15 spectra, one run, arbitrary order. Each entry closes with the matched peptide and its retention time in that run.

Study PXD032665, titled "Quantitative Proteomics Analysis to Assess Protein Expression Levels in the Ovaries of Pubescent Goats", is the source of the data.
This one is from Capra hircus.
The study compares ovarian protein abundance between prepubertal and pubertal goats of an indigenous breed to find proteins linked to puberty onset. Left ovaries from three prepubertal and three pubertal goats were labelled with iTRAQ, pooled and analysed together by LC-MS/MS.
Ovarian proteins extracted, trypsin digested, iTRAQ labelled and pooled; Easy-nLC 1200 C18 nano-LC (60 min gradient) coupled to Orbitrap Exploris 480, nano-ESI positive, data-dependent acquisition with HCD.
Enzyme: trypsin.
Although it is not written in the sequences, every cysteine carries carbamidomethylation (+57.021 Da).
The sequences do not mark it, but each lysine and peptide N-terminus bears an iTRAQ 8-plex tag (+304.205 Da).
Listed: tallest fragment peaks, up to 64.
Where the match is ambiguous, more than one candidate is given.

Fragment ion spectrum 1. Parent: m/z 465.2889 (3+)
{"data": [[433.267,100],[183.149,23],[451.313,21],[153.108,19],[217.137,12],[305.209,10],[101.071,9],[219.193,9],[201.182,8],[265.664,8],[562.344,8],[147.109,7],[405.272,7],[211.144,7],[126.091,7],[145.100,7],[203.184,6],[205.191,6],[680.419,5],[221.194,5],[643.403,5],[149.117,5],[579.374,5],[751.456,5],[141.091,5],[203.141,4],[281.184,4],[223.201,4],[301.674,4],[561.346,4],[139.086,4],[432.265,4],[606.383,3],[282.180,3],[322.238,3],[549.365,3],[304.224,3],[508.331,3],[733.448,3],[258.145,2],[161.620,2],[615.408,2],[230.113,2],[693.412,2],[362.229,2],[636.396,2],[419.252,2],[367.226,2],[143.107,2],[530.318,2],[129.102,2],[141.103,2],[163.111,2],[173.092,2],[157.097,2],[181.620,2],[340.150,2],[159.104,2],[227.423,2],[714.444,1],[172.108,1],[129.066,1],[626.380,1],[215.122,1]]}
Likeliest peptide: QPLATQK, 99%
Fragment assignments:
101.07 → immonium Q
173.09 → int. AT
183.15 → int. PL-CO
211.14 → int. PL
230.11 → int. TQ
282.18 → int. PLA
305.21 → tag ion
367.23 → y4-H2O++
405.27 → a1+
433.27 → b1+
451.31 → y1+
530.32 → b2+
562.34 → y2-NH3+
579.37 → y2+
615.41 → a3+
626.38 → b3-NH3+
643.40 → b3+
680.42 → y3+
714.44 → b4+
733.45 → y4-H2O+
751.46 → y4+
RT (min): 26.2

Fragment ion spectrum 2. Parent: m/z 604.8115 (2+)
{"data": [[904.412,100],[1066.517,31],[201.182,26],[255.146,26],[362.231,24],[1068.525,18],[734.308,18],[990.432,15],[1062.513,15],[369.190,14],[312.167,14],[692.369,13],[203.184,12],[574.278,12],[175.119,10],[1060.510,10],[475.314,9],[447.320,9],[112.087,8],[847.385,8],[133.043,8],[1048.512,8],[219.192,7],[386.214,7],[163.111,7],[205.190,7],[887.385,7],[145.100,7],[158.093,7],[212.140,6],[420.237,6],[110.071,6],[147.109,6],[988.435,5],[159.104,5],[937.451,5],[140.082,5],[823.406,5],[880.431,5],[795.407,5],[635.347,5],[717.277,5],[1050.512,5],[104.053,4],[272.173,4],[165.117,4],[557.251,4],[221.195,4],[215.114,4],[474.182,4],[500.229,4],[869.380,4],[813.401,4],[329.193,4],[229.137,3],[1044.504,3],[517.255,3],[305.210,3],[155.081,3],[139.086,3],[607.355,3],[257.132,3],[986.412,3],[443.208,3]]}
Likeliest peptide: GLCGMGGPR, 99%
Fragment assignments:
104.05 → immonium M
112.09 → immonium R-NH3
133.04 → immonium C(cam)
158.09 → y1-NH3+
175.12 → y1+
255.15 → y2-NH3+
272.17 → y2+
305.21 → tag ion
312.17 → y3-NH3+
329.19 → y3+
362.23 → b1+
369.19 → y4-NH3+
386.21 → y4+
447.32 → a2+
475.31 → b2+
500.23 → y5-NH3+
517.26 → y5+
557.25 → y6-NH3+
574.28 → y6+
607.36 → a3+
635.35 → b3+
692.37 → b4+
717.28 → y7-NH3+
734.31 → y7+
823.41 → b5+
847.39 → y8+
880.43 → b6+
937.45 → b7+
RT (min): 28.7

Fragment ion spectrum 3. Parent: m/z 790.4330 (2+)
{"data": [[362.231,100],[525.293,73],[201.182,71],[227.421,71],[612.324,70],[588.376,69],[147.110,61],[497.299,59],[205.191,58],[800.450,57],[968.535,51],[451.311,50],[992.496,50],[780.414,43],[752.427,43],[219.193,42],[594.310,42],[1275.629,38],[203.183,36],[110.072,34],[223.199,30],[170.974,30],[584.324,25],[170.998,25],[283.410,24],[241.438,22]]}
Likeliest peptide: GYSPAPDHK, 99%
Fragment assignments:
110.07 → immonium H
362.23 → b1+
451.31 → y1+
497.30 → a2+
525.29 → b2+
584.32 → a3+
588.38 → y2+
594.31 → b3-H2O+
612.32 → b3+
780.41 → b5+
800.45 → y4+
968.54 → y6+
992.50 → b7+
RT (min): 21.1

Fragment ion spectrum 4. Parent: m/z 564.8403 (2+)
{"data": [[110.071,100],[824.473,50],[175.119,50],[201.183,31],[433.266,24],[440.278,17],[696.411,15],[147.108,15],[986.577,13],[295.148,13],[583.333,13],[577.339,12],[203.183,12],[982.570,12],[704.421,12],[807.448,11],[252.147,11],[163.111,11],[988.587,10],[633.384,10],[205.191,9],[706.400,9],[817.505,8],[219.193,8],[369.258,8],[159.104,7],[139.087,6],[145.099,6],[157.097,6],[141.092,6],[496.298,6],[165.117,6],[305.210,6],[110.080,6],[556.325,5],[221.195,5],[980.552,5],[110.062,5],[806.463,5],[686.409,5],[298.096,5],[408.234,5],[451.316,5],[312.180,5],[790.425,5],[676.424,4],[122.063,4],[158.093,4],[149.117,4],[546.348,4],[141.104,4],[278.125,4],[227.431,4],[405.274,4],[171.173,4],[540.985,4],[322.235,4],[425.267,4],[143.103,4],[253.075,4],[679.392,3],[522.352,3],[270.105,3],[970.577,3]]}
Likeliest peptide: QLSALHR, 99%
Fragment assignments:
110.07 → immonium H
158.09 → y1-NH3+
175.12 → y1+
295.15 → y2-NH3+
305.21 → tag ion
312.18 → y2+
405.27 → a1+
408.23 → y3-NH3+
425.27 → y3+
433.27 → b1+
496.30 → y4+
546.35 → b2+
556.33 → parent-NH3++
583.33 → y5+
633.38 → b3+
676.42 → a4+
679.39 → y6-NH3+
686.41 → b4-H2O+
696.41 → y6+
704.42 → b4+
817.51 → b5+
RT (min): 26.2

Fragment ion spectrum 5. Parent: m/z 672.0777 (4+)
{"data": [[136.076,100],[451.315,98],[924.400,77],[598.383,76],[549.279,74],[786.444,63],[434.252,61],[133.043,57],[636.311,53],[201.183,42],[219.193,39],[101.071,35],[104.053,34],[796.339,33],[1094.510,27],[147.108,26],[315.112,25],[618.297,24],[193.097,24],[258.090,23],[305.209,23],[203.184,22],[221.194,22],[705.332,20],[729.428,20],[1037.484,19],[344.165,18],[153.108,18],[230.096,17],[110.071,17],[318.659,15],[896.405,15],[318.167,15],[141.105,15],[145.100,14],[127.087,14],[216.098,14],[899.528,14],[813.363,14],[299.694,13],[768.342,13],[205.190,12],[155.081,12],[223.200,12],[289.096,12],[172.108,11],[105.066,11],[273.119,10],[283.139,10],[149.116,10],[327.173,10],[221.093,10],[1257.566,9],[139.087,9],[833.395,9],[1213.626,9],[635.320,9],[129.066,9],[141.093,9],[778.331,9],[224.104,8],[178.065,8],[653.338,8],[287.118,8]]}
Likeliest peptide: EDSCQLGYSQGPCLGMFK, 99%
Fragment assignments:
101.07 → immonium Q
104.05 → immonium M
127.09 → int. GP-CO
133.04 → immonium C(cam)
136.08 → immonium Y
155.08 → int. GP
193.10 → int. GY-CO
216.10 → int. SQ
221.09 → int. GY
230.10 → int. PC-CO
258.09 → int. PC
273.12 → int. SQG
283.14 → int. QGP
289.10 → int. CQ
299.69 → y2++
305.21 → tag ion
315.11 → int. GPC
434.25 → b1+
451.32 → y1+
549.28 → b2+
598.38 → y2+
618.30 → b3-H2O+
636.31 → b3+
729.43 → y3+
768.34 → a4+
778.33 → b4-H2O+
786.44 → y4+
796.34 → b4+
896.41 → a5+
899.53 → y5+
924.40 → b5+
1037.48 → b6+
1094.51 → b7+
1213.63 → y8+
1257.57 → b8+
RT (min): 47.0

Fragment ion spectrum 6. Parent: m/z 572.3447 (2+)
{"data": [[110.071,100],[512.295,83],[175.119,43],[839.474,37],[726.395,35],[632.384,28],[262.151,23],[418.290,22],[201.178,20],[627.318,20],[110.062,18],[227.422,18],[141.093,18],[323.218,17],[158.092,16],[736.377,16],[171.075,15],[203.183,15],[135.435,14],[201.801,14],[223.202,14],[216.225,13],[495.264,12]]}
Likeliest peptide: IVDLHSR, 95%
Fragment assignments:
110.07 → immonium H
158.09 → y1-NH3+
175.12 → y1+
262.15 → y2+
418.29 → b1+
495.26 → y4-NH3+
512.30 → y4+
627.32 → y5+
632.38 → b3+
726.40 → y6+
RT (min): 29.8

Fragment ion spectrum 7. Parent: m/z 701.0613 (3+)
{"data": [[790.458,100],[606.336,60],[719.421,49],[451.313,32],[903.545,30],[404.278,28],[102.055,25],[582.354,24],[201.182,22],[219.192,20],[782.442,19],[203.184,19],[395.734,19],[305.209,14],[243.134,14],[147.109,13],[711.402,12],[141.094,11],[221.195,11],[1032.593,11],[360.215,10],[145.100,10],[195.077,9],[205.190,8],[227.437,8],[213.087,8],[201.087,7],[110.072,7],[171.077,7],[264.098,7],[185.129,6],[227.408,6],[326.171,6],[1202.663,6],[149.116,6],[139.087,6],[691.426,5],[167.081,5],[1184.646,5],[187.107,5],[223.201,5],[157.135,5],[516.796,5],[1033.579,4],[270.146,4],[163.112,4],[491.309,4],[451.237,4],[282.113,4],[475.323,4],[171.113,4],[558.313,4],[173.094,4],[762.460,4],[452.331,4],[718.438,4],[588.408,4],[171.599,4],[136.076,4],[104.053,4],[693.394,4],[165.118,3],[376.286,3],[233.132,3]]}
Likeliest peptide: VSDLALETSVAEMK, 99%
Fragment assignments:
102.06 → immonium E
104.05 → immonium M
171.11 → int. VA
185.13 → int. LA
187.11 → int. SV
201.09 → int. AE
243.13 → int. LE
305.21 → tag ion
376.29 → a1+
404.28 → b1+
451.31 → y1+
491.31 → b2+
582.35 → y2+
606.34 → b3+
691.43 → a4+
693.39 → y3-H2O+
711.40 → y3+
719.42 → b4+
762.46 → a5+
782.44 → y4+
790.46 → b5+
903.55 → b6+
1032.59 → b7+
1202.66 → b9-H2O+
RT (min): 49.3

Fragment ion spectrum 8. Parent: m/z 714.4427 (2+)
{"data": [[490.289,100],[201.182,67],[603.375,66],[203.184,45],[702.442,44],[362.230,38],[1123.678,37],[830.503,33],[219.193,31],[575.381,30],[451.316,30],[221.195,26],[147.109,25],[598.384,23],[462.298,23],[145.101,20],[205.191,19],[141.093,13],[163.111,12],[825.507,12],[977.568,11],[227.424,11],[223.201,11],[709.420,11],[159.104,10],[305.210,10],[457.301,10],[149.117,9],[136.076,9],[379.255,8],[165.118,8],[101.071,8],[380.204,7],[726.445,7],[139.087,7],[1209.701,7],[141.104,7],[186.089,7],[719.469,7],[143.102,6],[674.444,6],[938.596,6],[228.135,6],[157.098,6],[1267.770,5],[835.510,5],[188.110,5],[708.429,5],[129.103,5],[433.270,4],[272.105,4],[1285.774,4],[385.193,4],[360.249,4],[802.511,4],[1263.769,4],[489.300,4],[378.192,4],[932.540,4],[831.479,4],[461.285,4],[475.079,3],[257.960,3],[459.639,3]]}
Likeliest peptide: GQIVQFK, 99%
Fragment assignments:
101.07 → immonium Q
228.14 → int. VQ
305.21 → tag ion
362.23 → b1+
451.32 → y1+
461.29 → y5-NH3++
462.30 → a2+
490.29 → b2+
575.38 → a3+
598.38 → y2+
603.38 → b3+
674.44 → a4+
702.44 → b4+
708.43 → y3-H2O+
709.42 → y3-NH3+
726.45 → y3+
802.51 → a5+
825.51 → y4+
830.50 → b5+
938.60 → y5+
977.57 → b6+
RT (min): 36.6

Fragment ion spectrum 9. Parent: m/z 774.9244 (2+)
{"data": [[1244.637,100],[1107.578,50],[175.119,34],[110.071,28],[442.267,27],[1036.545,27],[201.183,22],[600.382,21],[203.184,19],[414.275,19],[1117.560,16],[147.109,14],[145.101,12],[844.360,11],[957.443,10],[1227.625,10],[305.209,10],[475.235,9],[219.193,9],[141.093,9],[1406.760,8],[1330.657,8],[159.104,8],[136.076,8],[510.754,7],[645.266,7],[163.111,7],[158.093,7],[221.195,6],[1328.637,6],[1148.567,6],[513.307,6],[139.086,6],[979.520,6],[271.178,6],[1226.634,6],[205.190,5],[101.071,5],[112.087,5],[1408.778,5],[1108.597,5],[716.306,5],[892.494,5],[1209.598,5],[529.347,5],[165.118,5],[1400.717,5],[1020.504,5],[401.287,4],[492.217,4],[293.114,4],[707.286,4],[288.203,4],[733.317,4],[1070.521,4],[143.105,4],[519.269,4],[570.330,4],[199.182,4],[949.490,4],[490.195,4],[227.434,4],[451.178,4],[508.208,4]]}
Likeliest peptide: HAGSYEAQLLR, 99%
Fragment assignments:
101.07 → immonium Q
110.07 → immonium H
112.09 → immonium R-NH3
136.08 → immonium Y
158.09 → y1-NH3+
175.12 → y1+
271.18 → y2-NH3+
288.20 → y2+
293.11 → int. YE
401.29 → y3+
414.28 → a1+
442.27 → b1+
475.24 → b6++
510.75 → b7++
513.31 → b2+
529.35 → y4+
570.33 → b3+
600.38 → y5+
892.49 → y7+
979.52 → y8+
1020.50 → b7+
1036.55 → y9+
1107.58 → y10+
1148.57 → b8+
RT (min): 31.8

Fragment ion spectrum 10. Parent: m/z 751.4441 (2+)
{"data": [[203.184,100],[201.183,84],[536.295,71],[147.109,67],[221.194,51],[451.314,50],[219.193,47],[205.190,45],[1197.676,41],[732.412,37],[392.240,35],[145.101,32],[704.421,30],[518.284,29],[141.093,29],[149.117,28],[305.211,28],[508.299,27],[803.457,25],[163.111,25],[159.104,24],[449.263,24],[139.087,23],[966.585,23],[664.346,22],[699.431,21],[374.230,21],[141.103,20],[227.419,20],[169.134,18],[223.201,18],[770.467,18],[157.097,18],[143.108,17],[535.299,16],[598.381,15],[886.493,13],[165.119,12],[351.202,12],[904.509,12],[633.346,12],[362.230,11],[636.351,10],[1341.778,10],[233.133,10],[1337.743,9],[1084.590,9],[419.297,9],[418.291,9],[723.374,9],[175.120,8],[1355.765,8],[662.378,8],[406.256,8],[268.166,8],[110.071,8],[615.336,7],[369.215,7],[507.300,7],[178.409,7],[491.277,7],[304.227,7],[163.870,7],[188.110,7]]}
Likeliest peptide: SGSPVATFK, 99%
Fragment assignments:
268.17 → int. PVA
305.21 → tag ion
392.24 → b1+
449.26 → b2+
451.31 → y1+
508.30 → a3+
518.28 → b3-H2O+
536.30 → b3+
598.38 → y2+
615.34 → b4-H2O+
633.35 → b4+
699.43 → y3+
704.42 → a5+
732.41 → b5+
770.47 → y4+
803.46 → b6+
886.49 → b7-H2O+
904.51 → b7+
966.59 → y6+
RT (min): 33.3

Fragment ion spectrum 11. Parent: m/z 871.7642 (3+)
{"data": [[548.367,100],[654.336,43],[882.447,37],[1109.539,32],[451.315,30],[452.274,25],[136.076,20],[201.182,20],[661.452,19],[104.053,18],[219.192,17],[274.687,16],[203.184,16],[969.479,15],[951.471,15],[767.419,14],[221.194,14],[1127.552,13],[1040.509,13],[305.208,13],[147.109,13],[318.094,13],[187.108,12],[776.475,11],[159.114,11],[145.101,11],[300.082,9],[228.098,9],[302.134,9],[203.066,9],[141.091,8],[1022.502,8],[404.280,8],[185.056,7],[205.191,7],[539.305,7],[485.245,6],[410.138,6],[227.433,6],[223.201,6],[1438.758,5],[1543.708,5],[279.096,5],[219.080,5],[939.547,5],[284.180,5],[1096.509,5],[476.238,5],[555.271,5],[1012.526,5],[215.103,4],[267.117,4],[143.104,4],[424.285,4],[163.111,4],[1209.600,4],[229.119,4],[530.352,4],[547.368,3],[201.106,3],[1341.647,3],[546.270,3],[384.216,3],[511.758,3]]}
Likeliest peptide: FSDLDSASVDSDMYDLPK, 99%
Fragment assignments:
104.05 → immonium M
136.08 → immonium Y
185.06 → int. SD-H2O
187.11 → int. SV
203.07 → int. SD
215.10 → int. VD
229.12 → int. DL
274.69 → y2++
279.10 → int. YD
300.08 → int. DSD-H2O
302.13 → int. SVD
305.21 → tag ion
318.09 → int. DSD
410.14 → int. DMY
424.29 → a1+
451.32 → y1+
452.27 → b1+
539.31 → b2+
548.37 → y2+
654.34 → b3+
661.45 → y3+
767.42 → b4+
776.48 → y4+
882.45 → b5+
939.55 → y5+
951.47 → b6-H2O+
969.48 → b6+
1022.50 → b7-H2O+
1040.51 → b7+
1109.54 → b8-H2O+
1127.55 → b8+
1341.65 → b10+
1543.71 → b12+
RT (min): 50.6

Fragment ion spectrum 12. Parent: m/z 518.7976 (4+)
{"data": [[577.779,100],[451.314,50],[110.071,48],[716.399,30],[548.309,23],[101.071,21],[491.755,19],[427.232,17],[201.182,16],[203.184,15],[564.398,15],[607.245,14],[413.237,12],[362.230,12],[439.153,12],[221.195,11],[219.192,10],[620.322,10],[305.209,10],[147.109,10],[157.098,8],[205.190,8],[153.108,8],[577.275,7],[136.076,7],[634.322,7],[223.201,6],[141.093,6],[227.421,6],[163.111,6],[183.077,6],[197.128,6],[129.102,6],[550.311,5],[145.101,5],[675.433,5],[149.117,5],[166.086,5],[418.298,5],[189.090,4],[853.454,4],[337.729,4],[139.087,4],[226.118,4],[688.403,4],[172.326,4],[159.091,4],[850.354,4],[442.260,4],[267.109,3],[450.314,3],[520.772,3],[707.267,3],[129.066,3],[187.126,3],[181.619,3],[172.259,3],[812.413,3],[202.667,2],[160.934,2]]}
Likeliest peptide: GWPAHEGDILQIK, 99%
Fragment assignments:
101.07 → immonium Q
110.07 → immonium H
159.09 → immonium W
305.21 → tag ion
362.23 → b1+
427.23 → b5++
439.15 → int. HEGD
451.31 → y1+
491.76 → b6++
548.31 → b2+
564.40 → y2+
577.78 → b8++
607.25 → int. PAHEGD
634.32 → b9++
675.43 → y3-NH3+
688.40 → a4+
716.40 → b4+
853.45 → b5+
RT (min): 43.7

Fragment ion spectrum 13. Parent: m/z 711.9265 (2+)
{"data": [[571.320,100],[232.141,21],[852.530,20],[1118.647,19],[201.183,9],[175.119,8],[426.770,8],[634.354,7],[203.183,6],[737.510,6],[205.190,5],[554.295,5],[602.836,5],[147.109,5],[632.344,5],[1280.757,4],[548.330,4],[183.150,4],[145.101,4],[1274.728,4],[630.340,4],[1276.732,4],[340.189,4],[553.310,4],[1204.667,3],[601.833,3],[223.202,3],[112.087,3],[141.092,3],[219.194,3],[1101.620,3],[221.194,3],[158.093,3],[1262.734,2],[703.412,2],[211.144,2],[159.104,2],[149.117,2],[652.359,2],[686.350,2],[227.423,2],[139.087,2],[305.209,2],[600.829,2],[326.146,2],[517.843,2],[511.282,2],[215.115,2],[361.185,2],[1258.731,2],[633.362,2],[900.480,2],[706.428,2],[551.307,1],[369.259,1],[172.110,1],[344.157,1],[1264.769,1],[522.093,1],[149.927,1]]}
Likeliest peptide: KDPLEGR, 95%
Fragment assignments:
112.09 → immonium R-NH3
158.09 → y1-NH3+
175.12 → y1+
183.15 → int. PL-CO
211.14 → int. PL
215.12 → y2-NH3+
232.14 → y2+
340.19 → int. PLE
344.16 → y3-NH3+
361.19 → y3+
553.31 → y5-H2O+
554.30 → y5-NH3+
571.32 → y5+
686.35 → y6+
703.41 → parent-NH3++
737.51 → b1+
852.53 → b2+
RT (min): 24.8

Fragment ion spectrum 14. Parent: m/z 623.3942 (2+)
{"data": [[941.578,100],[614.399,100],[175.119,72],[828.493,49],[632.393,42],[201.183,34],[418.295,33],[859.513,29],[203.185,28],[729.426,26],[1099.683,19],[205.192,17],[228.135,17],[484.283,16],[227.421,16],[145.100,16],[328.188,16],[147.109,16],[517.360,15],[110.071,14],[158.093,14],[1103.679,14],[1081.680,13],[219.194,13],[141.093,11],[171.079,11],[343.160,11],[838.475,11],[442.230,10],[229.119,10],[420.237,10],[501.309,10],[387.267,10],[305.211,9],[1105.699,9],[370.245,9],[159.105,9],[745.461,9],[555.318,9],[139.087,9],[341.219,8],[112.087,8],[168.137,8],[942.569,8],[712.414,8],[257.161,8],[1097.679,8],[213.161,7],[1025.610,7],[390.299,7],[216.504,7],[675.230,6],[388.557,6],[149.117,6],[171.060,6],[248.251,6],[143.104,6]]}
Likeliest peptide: LVDINLVR, 99%
Fragment assignments:
112.09 → immonium R-NH3
158.09 → y1-NH3+
175.12 → y1+
213.16 → int. LV
228.14 → int. IN
229.12 → int. DI
257.16 → y2-NH3+
305.21 → tag ion
328.19 → int. VDI
341.22 → int. INL
343.16 → int. DIN
370.25 → y3-NH3+
387.27 → y3+
390.30 → a1+
418.30 → b1+
442.23 → int. VDIN
484.28 → y4-NH3+
501.31 → y4+
517.36 → b2+
614.40 → y5+
632.39 → b3+
729.43 → y6+
828.49 → y7+
859.51 → b5+
RT (min): 48.5

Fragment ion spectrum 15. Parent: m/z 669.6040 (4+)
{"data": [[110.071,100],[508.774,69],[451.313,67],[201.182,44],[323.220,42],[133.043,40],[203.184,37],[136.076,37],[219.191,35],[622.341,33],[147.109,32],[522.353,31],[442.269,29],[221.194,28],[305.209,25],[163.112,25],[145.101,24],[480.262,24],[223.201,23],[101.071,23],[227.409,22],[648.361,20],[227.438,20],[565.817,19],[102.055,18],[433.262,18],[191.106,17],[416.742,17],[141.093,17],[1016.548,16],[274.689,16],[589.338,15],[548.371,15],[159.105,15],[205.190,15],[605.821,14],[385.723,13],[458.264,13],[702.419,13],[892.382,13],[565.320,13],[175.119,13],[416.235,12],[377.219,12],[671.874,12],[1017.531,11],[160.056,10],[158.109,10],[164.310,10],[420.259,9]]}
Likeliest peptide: HFIEQGINVCLCQSYAK, 99%
Fragment assignments:
101.07 → immonium Q
102.06 → immonium E
110.07 → immonium H
133.04 → immonium C(cam)
136.08 → immonium Y
305.21 → tag ion
416.24 → b4++
442.27 → b1+
451.31 → y1+
480.26 → b5++
508.77 → b6++
522.35 → y2+
565.32 → b7++
589.34 → b2+
622.34 → b8++
671.87 → b9++
702.42 → b3+
1016.55 → b6+
RT (min): 42.9